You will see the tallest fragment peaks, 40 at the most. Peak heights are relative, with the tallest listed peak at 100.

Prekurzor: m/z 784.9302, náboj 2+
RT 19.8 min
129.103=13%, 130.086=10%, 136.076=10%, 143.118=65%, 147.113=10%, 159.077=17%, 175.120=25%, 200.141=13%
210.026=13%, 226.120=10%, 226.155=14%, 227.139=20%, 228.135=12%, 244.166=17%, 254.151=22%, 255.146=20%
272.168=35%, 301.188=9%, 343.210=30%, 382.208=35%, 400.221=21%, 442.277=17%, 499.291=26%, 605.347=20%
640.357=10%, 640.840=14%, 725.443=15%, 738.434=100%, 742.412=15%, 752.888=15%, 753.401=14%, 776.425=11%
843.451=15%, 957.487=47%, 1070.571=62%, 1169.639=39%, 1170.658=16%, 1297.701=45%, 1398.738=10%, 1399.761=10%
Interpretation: [+57.0215]-LTQVLNTHYVAPR
Confidence: very likely
Elemental formula: C70H113N21O20
Theoretical neutral mass: 1567.8471 Da
Neutral mass: 1567.846 Da
Order taken from the database: none
Ion assignments:
a_1: 143.118
y_9: 1070.571
y_8: 957.487
b_11: 1297.701
y_10: 1169.639
b_3-H2O: 382.208
b_2: 272.168
y_3: 343.210
b_4: 499.291
y_1: 175.120
b_2-H2O: 254.151
b_3: 400.221
y_5: 605.347
y_2-NH3: 255.146
y_4: 442.277
a_2: 244.166
y_10 M+1: 1170.658
y_7: 843.451
y_6: 742.412
b_11-NH3²⁺: 640.840
internal-QV-CO: 200.141
internal-QV: 228.135
precursor-NH3²⁺: 776.425
y_12 M+1: 1399.761
y_12: 1398.738
immonium Y: 136.076
b_11-H2O²⁺: 640.357

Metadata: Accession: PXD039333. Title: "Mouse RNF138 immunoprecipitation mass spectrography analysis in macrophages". Experimental condition: organism: Mus musculus; strain: RAW264.7; material: macrophage cells; extract: co-immunoprecipitate, in-gel tryptic digest. Digested with trypsin. Setup: Q Exactive HF, HCD.